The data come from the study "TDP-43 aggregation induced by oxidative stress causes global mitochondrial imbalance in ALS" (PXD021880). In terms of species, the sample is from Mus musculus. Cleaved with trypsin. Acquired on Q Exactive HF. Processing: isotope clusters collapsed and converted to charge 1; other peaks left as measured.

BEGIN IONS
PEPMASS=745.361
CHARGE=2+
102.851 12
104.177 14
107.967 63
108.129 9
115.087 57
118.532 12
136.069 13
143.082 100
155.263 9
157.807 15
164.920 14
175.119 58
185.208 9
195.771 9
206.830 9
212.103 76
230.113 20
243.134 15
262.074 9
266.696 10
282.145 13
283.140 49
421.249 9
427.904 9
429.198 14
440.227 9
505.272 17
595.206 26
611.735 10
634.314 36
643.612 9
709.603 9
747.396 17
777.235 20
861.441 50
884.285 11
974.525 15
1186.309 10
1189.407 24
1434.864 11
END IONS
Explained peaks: 115.087 (a2), 143.082 (b2), 175.119 (y1), 505.272 (y4), 634.314 (y5), 747.396 (y6), 861.441 (y7), 974.525 (y8)
Putative IDs:
  AAEDELNIESKDR (0.99)
Chemical formula: C60H100N18O26 | Calculated mass: 1488.7056 Da | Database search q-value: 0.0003 | Protein's organism: Mus musculus | Stretches of unproven order: E3-E5, S10-D12